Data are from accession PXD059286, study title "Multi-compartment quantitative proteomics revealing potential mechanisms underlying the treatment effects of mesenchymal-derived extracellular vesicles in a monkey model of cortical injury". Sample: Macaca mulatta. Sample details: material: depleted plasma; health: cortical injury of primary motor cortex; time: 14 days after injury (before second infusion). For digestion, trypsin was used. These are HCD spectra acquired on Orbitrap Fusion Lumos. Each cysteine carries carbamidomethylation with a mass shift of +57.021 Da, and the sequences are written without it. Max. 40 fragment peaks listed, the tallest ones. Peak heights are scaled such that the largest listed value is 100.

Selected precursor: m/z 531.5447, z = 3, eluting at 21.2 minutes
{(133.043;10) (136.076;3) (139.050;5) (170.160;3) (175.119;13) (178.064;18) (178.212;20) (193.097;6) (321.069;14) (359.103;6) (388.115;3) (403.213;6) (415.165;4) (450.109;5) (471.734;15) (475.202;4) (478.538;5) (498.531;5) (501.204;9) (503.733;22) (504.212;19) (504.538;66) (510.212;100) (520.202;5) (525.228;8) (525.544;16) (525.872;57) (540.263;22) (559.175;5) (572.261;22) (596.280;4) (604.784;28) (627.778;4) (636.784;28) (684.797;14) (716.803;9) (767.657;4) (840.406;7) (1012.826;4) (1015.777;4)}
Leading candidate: CCEHGM(ox)RENPMR
Confidence in the match: 0.98
Could also be: none close
Modifications: oxidation on M6
Elemental formula: C59H97N23O21S4
Monoisotopic mass: 1591.6112 Da
Intensity explained: 64%
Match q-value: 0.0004
Observed mass: 1591.612 Da
Order not fixed by the main ion series: G5-N9, P10-M11
Fragment assignments:
parent-CH4SO^3	510.21
parent-NH3^3	525.87
y10-CH4SO^2	604.78
y10^2	636.78
y8^2	503.73
y9^2	572.26
y9-CH4SO^2	540.26
parent-H2O^3	525.54
y8-CH4SO^2	471.73
b2	321.07
y11-CH4SO^2	684.80
y1	175.12
a1	133.04
y11^2	716.80
y3	403.21
b3	450.11
y10-H2O^2	627.78